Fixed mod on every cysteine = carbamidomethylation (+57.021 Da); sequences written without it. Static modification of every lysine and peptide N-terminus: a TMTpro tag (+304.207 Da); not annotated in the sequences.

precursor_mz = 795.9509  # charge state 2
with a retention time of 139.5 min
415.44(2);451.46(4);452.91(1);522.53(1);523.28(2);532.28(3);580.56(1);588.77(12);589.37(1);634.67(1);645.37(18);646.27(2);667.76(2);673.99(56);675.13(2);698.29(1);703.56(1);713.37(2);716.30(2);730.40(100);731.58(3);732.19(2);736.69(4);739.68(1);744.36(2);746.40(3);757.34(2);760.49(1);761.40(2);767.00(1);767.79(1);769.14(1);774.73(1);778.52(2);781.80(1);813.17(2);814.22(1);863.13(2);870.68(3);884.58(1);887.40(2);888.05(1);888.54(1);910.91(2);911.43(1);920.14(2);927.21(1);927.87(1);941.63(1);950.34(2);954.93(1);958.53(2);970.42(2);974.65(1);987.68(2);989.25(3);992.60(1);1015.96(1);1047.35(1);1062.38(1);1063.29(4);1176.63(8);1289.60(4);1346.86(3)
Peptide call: GLGTDEDAIIGIL
Chance of being right: 0.99
Next best: nothing close
Formula: C64[13C]7H120N14[15N]2O24; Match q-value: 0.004; Measured neutral mass: 1589.887 Da; Specificity: one end was not made by the enzyme
Fragment annotation: 532.28 -> b3, 730.40 -> b5-H2O, 731.58 -> b5-H2O+i, 1063.29 -> b8, 1176.63 -> b9, 1289.60 -> b10, 1346.86 -> b11

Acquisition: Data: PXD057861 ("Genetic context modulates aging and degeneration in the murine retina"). Sample origin: Mus musculus. Sample conditions: material: retina; mixed conditions: nine mouse strains at 4, 12 and 18 months, both sexes, plus pooled carrier channel. Proteolytic enzyme: trypsin. Mass spectrometer: Orbitrap Eclipse. Fragmentation method: CID. Fragment tolerance: 0.5 m/z.